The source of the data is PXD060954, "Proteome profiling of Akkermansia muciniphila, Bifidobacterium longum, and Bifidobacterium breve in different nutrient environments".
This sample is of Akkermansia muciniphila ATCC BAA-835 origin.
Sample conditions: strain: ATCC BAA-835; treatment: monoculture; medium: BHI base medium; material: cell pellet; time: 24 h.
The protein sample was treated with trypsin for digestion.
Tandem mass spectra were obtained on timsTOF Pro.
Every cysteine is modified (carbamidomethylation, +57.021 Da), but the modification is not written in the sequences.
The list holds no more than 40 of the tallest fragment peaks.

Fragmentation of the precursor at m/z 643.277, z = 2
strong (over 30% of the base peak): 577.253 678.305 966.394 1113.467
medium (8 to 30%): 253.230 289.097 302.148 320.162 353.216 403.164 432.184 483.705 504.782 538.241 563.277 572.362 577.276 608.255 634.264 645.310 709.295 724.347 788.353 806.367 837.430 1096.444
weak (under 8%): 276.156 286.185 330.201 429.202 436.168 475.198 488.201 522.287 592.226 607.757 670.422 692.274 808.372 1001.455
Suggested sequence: ATFCQTWDEK
Estimated confidence: almost certain, 99%
Chemical formula: C56H80N14O19S | Matched intensity: 68% | From protein: Glutamate decarboxylase (Amuc_0372, B2UN99) | Location: 61-70 | Protein's organism: Akkermansia muciniphila | Neutral mass: 1284.539 Da | Peptide ends: one end was not made by the enzyme
Marked peaks: 276.156 -> y2+, 577.253 -> y4+, 678.305 -> y5+, 806.367 -> y6+, 966.394 -> y7+, 483.705 -> y7++, 1113.467 -> y8+, 607.757 -> y9++, 320.162 -> b3+, 608.255 -> b5+, 709.295 -> b6+, 788.353 -> y6-H2O+, 475.198 -> y7-NH3++, 1096.444 -> y8-NH3+, 302.148 -> b3-H2O+, 692.274 -> b6-NH3+, 634.264 -> prec-H2O++, 289.097 -> int CQ, 403.164 -> int TWD, 436.168 -> int FCQ